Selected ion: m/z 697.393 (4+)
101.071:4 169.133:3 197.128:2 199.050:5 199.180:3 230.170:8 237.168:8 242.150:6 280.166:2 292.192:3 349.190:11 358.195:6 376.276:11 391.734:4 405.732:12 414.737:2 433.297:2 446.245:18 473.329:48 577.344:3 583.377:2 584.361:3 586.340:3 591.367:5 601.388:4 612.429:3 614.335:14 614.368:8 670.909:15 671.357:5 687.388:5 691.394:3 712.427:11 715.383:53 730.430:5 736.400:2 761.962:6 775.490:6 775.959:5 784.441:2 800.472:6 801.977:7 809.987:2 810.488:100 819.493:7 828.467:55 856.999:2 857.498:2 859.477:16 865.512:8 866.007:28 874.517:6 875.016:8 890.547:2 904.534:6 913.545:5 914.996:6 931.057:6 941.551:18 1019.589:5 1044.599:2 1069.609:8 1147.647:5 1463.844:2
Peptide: (tmt)-SEPATLLQPVT(ph)IREIVEQPK(tmt)
Confidence in the match: confident, 99%
Mods: a TMT 6/10/11-plex tag on the N-terminus, phosphorylation on T11 and a TMT 6/10/11-plex tag on K20
Explained intensity: 73%
Cleavages seen: 12 of 19
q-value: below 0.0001
Protein's organism: Mus musculus
Neutral mass: 2785.543 Da
Labelled peaks:
imm(Q): 101.071
PV-28 internal: 169.133
PV internal: 197.128
intact tag: 230.170
y2^2: 237.168
LQ internal: 242.150
y1: 376.276
b2: 446.245
y2: 473.329
y3-18: 583.377
y3-17: 584.361
a4: 586.340
y3: 601.388
b4: 614.335
y8^2: 614.368
y9^2: 670.909
a5: 687.388
y15^3: 691.394
b5: 715.383
y4: 730.430
y11-98^2: 761.962
a6: 800.472
y12-98^2: 810.488
b6: 828.467
y12^2: 859.477
y13-98^2: 874.517
y13-98^2+i: 875.016
y13-17^2: 914.996
y14-98^2: 931.057
b7: 941.551
b17-98^2: 1044.599
b8: 1069.609

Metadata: The sample was sourced from Mus musculus. Experimental condition: strain: C57BL/6J; material: quadriceps muscle; extract: TiO2 phosphopeptide enrichment (acetyl-lysine flow-through); sex: male; mixed groups: young, aged, aged + Corylin, pooled reference. Protease used: trypsin. Tandem mass spectra were obtained on Orbitrap Fusion Lumos.